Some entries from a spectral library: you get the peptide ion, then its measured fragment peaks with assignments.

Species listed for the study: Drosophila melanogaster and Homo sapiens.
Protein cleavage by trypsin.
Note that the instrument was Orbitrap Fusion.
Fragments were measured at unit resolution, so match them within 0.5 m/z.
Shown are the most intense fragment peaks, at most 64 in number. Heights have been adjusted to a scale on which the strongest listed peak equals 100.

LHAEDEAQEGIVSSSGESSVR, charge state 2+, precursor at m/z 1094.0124
129.0/40.0
175.0/64.6 = y1
228.9/24.0
251.0/100.0 = b2
258.1/37.3
270.2/28.3
371.2/39.9
435.7/25.2
460.0/27.7
488.9/26.6 = y10-18^2
496.0/39.8
516.5/25.9
527.8/31.4
531.2/34.9
552.3/24.7
566.4/69.7 = b5
571.6/33.6
585.2/42.2
642.4/83.9
643.2/68.4
656.2/24.7
668.2/39.7
695.2/47.5 = b6
705.0/23.8
711.6/25.5 = y14^2
713.0/27.5
730.1/53.0
758.4/27.5
766.4/34.1 = b7
801.6/24.2
845.4/36.2
847.6/29.2
860.2/36.6
871.9/24.2
876.9/29.1
894.1/24.3 = b8
895.3/94.0 = y9
897.6/35.2
903.6/28.7
914.7/30.0
932.2/27.3
965.8/32.2
977.3/27.3 = y10-17
986.9/39.2
992.1/26.9
992.8/42.7
994.3/60.7 = y10
1006.8/25.7
1018.4/23.9
1024.3/36.5
1037.8/39.9 = y20^2
1044.8/57.9
1045.7/39.8
1062.0/25.2
1066.5/28.2
1077.2/26.9
1082.3/38.2
1085.3/26.4 = parent-18^2
1086.0/44.7
1125.7/42.9
1138.2/26.9
1164.4/74.7 = y12
1165.5/28.2 = y12 M+1
1493.4/36.4
How sure: high

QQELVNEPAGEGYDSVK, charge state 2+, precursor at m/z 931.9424
129.1/17.5 = y1-18
136.1/8.5 = Imm-Y
146.0/13.5
147.1/15.7 = y1
187.1/16.2
212.1/7.4
239.1/19.9 = b2-18
240.1/47.1 = b2-17
241.1/7.1
244.0/8.1
246.2/8.2 = y2
257.0/26.6 = b2
258.0/6.8
333.1/15.7 = y3
341.0/9.3
343.1/6.1
352.1/7.5
355.1/10.0
368.2/26.9 = b3-18
369.1/91.7 = b3-17
370.1/21.7 = b3-17 M+1
371.1/9.2
386.2/25.0 = b3
427.2/5.7
436.2/5.6
448.2/15.5 = y4
453.2/6.5
454.1/11.1
470.2/8.2
481.2/24.1 = b4-18
482.2/59.7 = b4-17
483.2/23.9 = b4-17 M+1
499.1/14.8 = b4
500.1/12.2
580.2/13.6 = b5-18
581.3/25.9 = b5-17
582.2/8.9 = b5-17 M+1
598.2/7.6 = b5
668.4/21.6 = y6
669.2/9.5 = y6 M+1
673.1/6.8
690.2/10.1
695.3/7.0 = b6-17
776.9/6.4
797.2/6.9 = y7
823.2/9.4 = b7-18
824.3/28.7 = b7-17
825.3/13.6 = b7-17 M+1
854.3/23.0 = y8
855.3/10.2 = y8 M+1
858.4/6.3
914.5/17.6
923.1/76.3 = parent-18^2
923.8/32.8 = parent-17^2
925.1/8.6
1004.3/5.6 = y10-18
1022.4/100.0 = y10
1023.3/57.9 = y10 M+1
1024.3/15.7
1133.4/10.1
1151.4/11.3 = y11
1152.4/8.0 = y11 M+1
1265.4/12.9 = y12
1266.4/15.2
How sure: high

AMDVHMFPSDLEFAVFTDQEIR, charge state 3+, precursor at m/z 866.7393
120.0/86.9 = Imm-F
129.1/15.5
175.1/41.0 = y1
215.1/32.3
219.2/20.0
244.1/25.5
258.1/15.2
288.1/33.7 = y2
354.7/17.0
417.2/22.1 = y3
442.9/14.6
455.0/19.5
504.2/15.5 = y8^2
545.3/25.2 = y4
576.2/16.2
596.6/14.9
608.7/25.0
642.1/17.6
657.5/49.2
658.3/16.2
660.2/23.1 = y5
661.2/20.9
665.4/20.7
686.2/16.9
687.3/34.1 = b12^2
688.2/16.5
701.0/18.8
707.4/14.7
711.3/19.8
721.9/17.1
761.3/73.9 = y6
762.2/25.4 = y6 M+1
763.5/29.5
764.3/14.8
771.3/16.9
773.7/15.5
796.4/21.8 = b14^2
804.5/16.2
813.5/26.3
814.4/22.5
818.9/18.2
831.0/14.8
832.2/29.1 = b7
833.2/18.4 = b7 M+1
834.3/17.8
839.4/24.5
850.0/18.8
870.1/17.3
908.3/100.0 = y7
909.4/54.2 = y7 M+1
926.9/16.8
934.9/20.1
935.8/18.5
989.3/15.5
991.6/20.2
1007.4/50.4 = y8
1008.3/37.2 = y8 M+1
1010.8/16.5
1056.3/15.2
1078.5/33.9 = y9
1079.4/20.4 = y9 M+1
1080.3/18.4
1081.5/21.0
1131.3/16.1
How sure: high

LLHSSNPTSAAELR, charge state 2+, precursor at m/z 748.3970
110.2/9.6 = Imm-H
138.1/2.1
175.1/6.3 = y1
199.2/5.5 = a2
207.1/2.1
225.1/12.9
227.2/2.1 = b2
251.1/4.1
288.1/15.5 = y2
320.3/2.3
346.2/6.3 = b3-18
364.2/39.1 = b3
365.2/5.7 = b3 M+1
366.1/3.4
406.2/2.0
408.1/2.5
417.3/1.8 = y3
426.1/5.3
433.2/1.8 = b4-18
451.3/8.4 = b4
452.2/1.7 = b4 M+1
488.3/3.2 = y4
502.3/1.9
520.3/5.5 = b5-18
521.2/1.7 = b5-18 M+1
538.3/4.0 = b5
539.2/2.0
559.2/2.8 = y5
607.2/2.3
617.4/7.8
618.1/1.7
624.3/2.5 = a6
626.4/39.0 = y12-18^2
634.2/6.5 = b6-18
635.4/100.0 = y12^2
640.4/2.2
646.3/4.2 = y6
652.3/9.2 = b6
653.2/3.0 = b6 M+1
674.3/2.0
682.9/6.3
691.9/12.5 = y13^2
696.6/2.1
697.4/3.5
716.1/1.9
716.8/1.9
721.7/1.9
730.6/11.0
731.4/3.8
739.5/24.3 = parent-18^2
740.4/3.3
844.3/47.7 = y8
845.3/15.3 = y8 M+1
958.4/16.4 = y9
959.4/7.4 = y9 M+1
1045.4/30.8 = y10
1046.4/12.5 = y10 M+1
1114.5/3.2 = y11-18
1115.4/2.9
1132.4/44.1 = y11
1133.4/22.9 = y11 M+1
1134.5/1.9
1208.4/2.4 = b12
1269.5/2.4 = y12
How sure: high